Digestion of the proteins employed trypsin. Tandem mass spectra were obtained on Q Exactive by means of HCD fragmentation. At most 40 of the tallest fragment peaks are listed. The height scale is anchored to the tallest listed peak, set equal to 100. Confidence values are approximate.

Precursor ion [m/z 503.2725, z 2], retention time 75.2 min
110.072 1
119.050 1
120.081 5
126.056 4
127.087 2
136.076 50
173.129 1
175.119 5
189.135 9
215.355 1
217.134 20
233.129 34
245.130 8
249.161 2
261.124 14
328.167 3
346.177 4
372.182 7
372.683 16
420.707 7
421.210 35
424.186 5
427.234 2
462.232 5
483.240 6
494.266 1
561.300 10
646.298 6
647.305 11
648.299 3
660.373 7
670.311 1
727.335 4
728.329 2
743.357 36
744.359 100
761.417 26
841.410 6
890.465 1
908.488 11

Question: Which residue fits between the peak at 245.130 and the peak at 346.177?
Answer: The gap equals 101.047 and corresponds to threonine (T), which has a residue mass of 101.048.

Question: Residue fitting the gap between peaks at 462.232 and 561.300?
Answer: The residue matching the gap of 99.068 is valine (V), residue mass 99.068.

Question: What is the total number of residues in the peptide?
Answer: Its length is 9 residues.

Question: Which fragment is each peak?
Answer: y1+ 175.119, y4+ 462.232, y5+ 561.300, y6+ 660.373, y7+ 761.417, y8+ 908.488, b2+ 245.130, b3+ 346.177, b3-H2O+ 328.167, b4-H2O+ 427.234, a2+ 217.134, p-H2O++ 494.266, imm F 120.081

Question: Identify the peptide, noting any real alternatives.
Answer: PFTVVTADR
How sure: 99%

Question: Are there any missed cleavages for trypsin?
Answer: No.

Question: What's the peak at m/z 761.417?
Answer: Peak m/z 761.417 -> y7+: the last 7 residues (TVVTADR), charge 1+.